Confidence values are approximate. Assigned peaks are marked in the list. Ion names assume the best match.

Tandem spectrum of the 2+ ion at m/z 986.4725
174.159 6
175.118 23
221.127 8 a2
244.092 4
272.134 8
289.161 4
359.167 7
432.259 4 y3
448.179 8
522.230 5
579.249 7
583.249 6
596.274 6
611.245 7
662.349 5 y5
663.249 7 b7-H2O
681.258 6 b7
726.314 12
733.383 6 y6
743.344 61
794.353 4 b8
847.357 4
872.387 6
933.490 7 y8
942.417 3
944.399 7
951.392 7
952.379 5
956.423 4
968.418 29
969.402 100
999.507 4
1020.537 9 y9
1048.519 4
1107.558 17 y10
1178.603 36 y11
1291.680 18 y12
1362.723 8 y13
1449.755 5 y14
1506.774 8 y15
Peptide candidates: {"TFGC(+57.02)GSAIASSSLATEWVK": "high, 99%"}
Elemental formula: C86H134N22O29S
Share of listed intensity explained: 30%
Bonds covered: 11 of 18

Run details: Sampled organism(s): Cricetulus griseus. For digestion, trypsin was used. Acquisition: HCD on Orbitrap Eclipse.